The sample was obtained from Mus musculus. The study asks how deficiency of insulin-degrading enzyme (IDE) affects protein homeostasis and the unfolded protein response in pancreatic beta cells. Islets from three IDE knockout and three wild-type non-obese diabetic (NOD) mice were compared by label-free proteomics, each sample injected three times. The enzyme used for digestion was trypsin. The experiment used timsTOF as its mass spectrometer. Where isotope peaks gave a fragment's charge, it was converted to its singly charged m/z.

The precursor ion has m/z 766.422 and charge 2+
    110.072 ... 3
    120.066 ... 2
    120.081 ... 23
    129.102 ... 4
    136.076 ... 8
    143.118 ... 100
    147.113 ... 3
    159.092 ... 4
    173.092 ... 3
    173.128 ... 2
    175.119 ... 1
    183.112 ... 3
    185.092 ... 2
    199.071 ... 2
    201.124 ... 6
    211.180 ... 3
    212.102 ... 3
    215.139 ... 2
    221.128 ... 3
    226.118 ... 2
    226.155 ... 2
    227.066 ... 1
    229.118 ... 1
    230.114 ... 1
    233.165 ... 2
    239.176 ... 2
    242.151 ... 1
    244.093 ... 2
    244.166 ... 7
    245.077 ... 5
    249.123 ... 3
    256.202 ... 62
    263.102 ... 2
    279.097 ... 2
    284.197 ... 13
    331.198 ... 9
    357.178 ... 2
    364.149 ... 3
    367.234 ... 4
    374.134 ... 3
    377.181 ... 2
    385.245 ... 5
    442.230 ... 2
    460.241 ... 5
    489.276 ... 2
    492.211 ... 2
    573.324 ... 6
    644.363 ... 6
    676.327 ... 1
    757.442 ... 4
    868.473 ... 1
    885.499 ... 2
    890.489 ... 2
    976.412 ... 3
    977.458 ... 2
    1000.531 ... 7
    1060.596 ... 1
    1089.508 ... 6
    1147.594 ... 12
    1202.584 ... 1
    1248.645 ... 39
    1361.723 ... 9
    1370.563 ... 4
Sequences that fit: {"[Carbamidomethyl]-ILTFDQLALESPK": "leaning, 80%"}
Precursor neutral mass: 1530.829 Da
Matched peaks:
    110.072 ... 3 (?)
    120.066 ... 2 (?)
    120.081 ... 23 (immonium F)
    129.102 ... 4 (y1-18)
    136.076 ... 8 (?)
    143.118 ... 100 (a1)
    147.113 ... 3 (y1)
    159.092 ... 4 (?)
    173.092 ... 3 (?)
    173.128 ... 2 (?)
    175.119 ... 1 (?)
    183.112 ... 3 (?)
    185.092 ... 2 (int. SP)
    199.071 ... 2 (?)
    201.124 ... 6 (?)
    211.180 ... 3 (?)
    212.102 ... 3 (?)
    215.139 ... 2 (int. LT)
    221.128 ... 3 (int. TF-28)
    226.118 ... 2 (?)
    226.155 ... 2 (y2-18)
    227.066 ... 1 (?)
    229.118 ... 1 (?)
    230.114 ... 1 (?)
    233.165 ... 2 (?)
    239.176 ... 2 (?)
    242.151 ... 1 (int. QL)
    244.093 ... 2 (int. DQ)
    244.166 ... 7 (y2)
    245.077 ... 5 (?)
    249.123 ... 3 (int. TF)
    256.202 ... 62 (a2)
    263.102 ... 2 (int. FD)
    279.097 ... 2 (?)
    284.197 ... 13 (b2)
    331.198 ... 9 (y3)
    357.178 ... 2 (int. DQL)
    364.149 ... 3 (int. TFD)
    367.234 ... 4 (b3-18)
    374.134 ... 3 (?)
    377.181 ... 2 (?)
    385.245 ... 5 (b3)
    442.230 ... 2 (y4-18)
    460.241 ... 5 (y4)
    489.276 ... 2 (?)
    492.211 ... 2 (int. TFDQ)
    573.324 ... 6 (y5)
    644.363 ... 6 (y6)
    676.327 ... 1 (?)
    757.442 ... 4 (y7)
    868.473 ... 1 (y8-17)
    885.499 ... 2 (y8)
    890.489 ... 2 (?)
    976.412 ... 3 (?)
    977.458 ... 2 (?)
    1000.531 ... 7 (y9)
    1060.596 ... 1 (?)
    1089.508 ... 6 (?)
    1147.594 ... 12 (y10)
    1202.584 ... 1 (?)
    1248.645 ... 39 (y11)
    1361.723 ... 9 (y12)
    1370.563 ... 4 (?)